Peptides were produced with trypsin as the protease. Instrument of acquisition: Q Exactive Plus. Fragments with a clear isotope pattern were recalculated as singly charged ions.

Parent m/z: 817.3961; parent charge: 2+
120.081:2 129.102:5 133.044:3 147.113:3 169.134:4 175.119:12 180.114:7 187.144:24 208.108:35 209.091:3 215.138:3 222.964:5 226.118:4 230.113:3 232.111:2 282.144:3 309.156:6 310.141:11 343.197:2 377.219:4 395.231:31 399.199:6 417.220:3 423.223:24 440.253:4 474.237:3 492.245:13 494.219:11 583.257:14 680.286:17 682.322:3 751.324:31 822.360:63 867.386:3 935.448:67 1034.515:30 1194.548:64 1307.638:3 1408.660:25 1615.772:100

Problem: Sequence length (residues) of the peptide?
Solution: 15 amino acid residues.

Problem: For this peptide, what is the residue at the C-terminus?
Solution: It is arginine (R).

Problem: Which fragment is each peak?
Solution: 935.45 y9, 1194.55 y11, 822.36 y8, 208.11 b2-18, 751.32 y7, 1034.52 y10, 1408.66 y13, 423.22 b4-17, 187.14 int(TI-28), 680.29 y6, 583.26 b5-17, 175.12 y1, 310.14 b3-17, 494.22 y4, 309.16 b3-18, 440.25 b4, 226.12 b2, 682.32 b6-17, 215.14 int(TI), 474.24 int(TIC(+57.02)V), 209.09 b2-17, 133.04 imm. C(cam), 1307.64 y12

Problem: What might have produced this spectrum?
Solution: QPTIC(+57.02)VIAAGEMGMR
Reliability: 0.99

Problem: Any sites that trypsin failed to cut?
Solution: None.

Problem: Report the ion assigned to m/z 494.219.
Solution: The signal at m/z 494.219 corresponds to y4, namely the last 4 residues (MGMR), charge 1+.